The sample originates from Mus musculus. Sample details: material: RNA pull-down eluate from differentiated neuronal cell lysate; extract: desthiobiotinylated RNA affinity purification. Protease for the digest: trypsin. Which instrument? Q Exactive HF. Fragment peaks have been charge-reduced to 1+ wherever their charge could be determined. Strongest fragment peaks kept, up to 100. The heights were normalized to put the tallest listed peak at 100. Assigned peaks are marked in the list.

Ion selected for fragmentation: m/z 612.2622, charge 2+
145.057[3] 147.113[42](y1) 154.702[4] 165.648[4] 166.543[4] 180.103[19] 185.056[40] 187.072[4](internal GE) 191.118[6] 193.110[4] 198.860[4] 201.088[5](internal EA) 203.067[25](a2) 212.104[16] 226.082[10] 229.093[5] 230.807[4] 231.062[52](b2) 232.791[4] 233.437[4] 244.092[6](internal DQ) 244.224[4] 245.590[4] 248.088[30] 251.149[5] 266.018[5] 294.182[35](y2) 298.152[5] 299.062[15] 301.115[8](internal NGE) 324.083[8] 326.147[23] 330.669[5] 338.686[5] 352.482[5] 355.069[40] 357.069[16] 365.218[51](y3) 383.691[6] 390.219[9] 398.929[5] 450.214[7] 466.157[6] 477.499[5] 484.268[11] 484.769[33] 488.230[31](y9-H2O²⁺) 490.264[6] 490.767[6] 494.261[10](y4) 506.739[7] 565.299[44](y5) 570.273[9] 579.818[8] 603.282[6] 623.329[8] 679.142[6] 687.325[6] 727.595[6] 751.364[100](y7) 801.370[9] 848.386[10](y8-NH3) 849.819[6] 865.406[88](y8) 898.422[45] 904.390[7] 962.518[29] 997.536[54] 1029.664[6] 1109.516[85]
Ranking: {"DDQNGEAEAFK": "firm, 99%"}
Modifications: none
Monoisotopic mass: 1222.5102 Da
Mass error: -0.3 ppm
Matched intensity: 43%
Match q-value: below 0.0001
Protein: Heart- and neural crest derivatives-expressed protein 2 (Hand2, Q61039)
Protein positions: 158-168
Species: Mus musculus
Measured neutral mass: 1222.510 Da
Residues the ladder does not order: G5-E6